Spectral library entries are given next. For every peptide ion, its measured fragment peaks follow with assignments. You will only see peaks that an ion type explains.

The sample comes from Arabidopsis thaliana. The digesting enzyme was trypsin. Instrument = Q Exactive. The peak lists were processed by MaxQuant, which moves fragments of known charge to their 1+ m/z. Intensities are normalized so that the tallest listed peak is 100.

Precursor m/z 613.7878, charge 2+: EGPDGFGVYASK
(129.102,12) [y1-H2O]
(130.086,5) [y1-NH3]
(136.075,7) [imm. Y]
(213.086,5) [int. PD]
(216.134,5) [y2-H2O]
(234.144,18) [y2]
(266.112,6) [b3-H2O]
(270.107,33) [int. GPD]
(305.180,38) [y3]
(320.159,4) [int. GVY]
(381.138,16) [b4-H2O]
(438.160,44) [b5-H2O]
(468.243,26) [y4]
(567.314,11) [y5]
(624.333,100) [y6]
(642.250,14) [b7-H2O]
(771.401,47) [y7]
(828.421,74) [y8]
(943.448,15) [y9]
(1040.500,82) [y10]
Reliability: 99%